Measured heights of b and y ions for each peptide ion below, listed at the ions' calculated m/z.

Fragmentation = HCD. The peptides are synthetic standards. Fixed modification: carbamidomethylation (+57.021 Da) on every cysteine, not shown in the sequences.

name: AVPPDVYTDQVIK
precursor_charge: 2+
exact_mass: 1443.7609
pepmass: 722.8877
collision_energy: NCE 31
mzs: [147.1128,171.1128,260.1969,487.3239,589.3086,637.8350,703.3985,866.4618,965.5302,1080.5571,1177.6100,1274.6627]
intensities: [6.0,1.0,5.0,3.0,12.0,100.0,2.0,5.0,3.0,4.0,9.0,3.0]
label: ["y1","b2","y2","y4","y10++","y11++","y6","y7","y8","y9","y10","y11"]

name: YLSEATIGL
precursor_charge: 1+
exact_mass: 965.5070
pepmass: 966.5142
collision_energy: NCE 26
mzs: [189.1234,277.1547,302.2074,364.1867,403.2551,474.2922,493.2293,564.2664,603.3348,665.3141,690.3668,778.3981,835.4196]
intensities: [4.5,20.5,9.1,9.1,11.4,11.4,20.5,45.5,2.3,100.0,6.8,50.0,25.0]
label: ["y2","b2","y3","b3","y4","y5","b4","b5","y6","b6","y7","b7","b8"]

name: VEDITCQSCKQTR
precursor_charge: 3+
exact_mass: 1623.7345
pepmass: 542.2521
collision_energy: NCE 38
mzs: [175.1190,229.1183,276.1666,344.1452,346.6790,390.1951,404.2252,454.2244,532.3202,534.2397,584.7635,641.3055,692.3508,698.8190,763.3403,779.3829,907.4414,1067.4720,1168.5198,1281.6038]
intensities: [22.0,84.0,26.0,29.0,2.0,3.0,35.0,8.0,26.0,57.0,100.0,21.0,34.0,32.0,16.0,99.0,61.0,59.0,46.0,2.0]
label: ["y1","b2","y2","b3","y5++","y6++","y3","y7++","y4","y8++","y9++","y10++","y5","y11++","y12++","y6","y7","y8","y9","y10"]

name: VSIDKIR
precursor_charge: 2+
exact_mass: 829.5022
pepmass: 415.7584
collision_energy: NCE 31
mzs: [175.1190,187.1077,266.1661,288.2030,322.7081,366.2242,416.2980,531.3250,644.4090,731.4410]
intensities: [25.0,20.0,8.0,12.0,24.0,77.0,42.0,100.0,53.0,79.0]
label: ["y1","b2","y4++","y2","y5++","y6++","y3","y4","y5","y6"]

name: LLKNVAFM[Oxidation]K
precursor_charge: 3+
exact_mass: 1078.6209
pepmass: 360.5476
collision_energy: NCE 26
mzs: [147.1128,221.1120,227.1754,256.6305,284.6945,294.1482,355.2704,427.2336,441.2166,469.3133,483.7757,512.2537,568.3817,611.3221,639.4188,725.3651,853.4600]
intensities: [19.0,3.0,13.0,3.0,3.0,42.0,5.0,47.0,100.0,38.0,35.0,58.0,31.0,17.0,3.0,57.0,4.0]
label: ["y1","y3++","b2","y4++","b5++","y2","b3","y7++","y3","b4","y8++","y4","b5","y5","b6","y6","y7"]

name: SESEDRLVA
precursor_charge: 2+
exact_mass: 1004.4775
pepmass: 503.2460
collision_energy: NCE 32
mzs: [189.1234,217.0819,304.1139,352.6459,409.1880,458.3085,573.3355,702.3781,704.2845,789.4101,817.3687,916.4371,918.4527]
intensities: [5.0,39.0,3.0,3.0,2.0,5.0,14.0,12.0,12.0,100.0,20.0,2.0,2.0]
label: ["y2","b2","b3","b6++","b7++","y4","y5","y6","b6","y7","b7","b8","y8"]

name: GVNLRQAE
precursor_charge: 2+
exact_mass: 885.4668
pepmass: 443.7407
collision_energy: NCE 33
mzs: [148.0604,157.0972,219.0975,271.1401,347.1561,503.2572,540.3253,616.3413,668.3839,730.3842,739.4210]
intensities: [18.0,16.0,4.0,6.0,2.0,22.0,8.0,19.0,5.0,100.0,5.0]
label: ["y1","b2","y2","b3","y3","y4","b5","y5","b6","y6","b7"]

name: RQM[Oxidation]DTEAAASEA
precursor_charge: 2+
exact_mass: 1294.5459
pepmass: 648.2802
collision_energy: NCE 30
mzs: [219.0975,306.1296,377.1667,389.1634,424.6820,448.2038,460.2005,495.7191,539.2351,547.2293,777.3196,848.3567,919.3938,990.4309,1077.4629]
intensities: [17.0,29.0,6.0,13.0,89.0,4.0,100.0,26.0,14.0,7.0,47.0,87.0,85.0,86.0,36.0]
label: ["y2","y3","y4","b6++","b7++","y5","b8++","b9++","b10++","b4","b6","b7","b8","b9","b10"]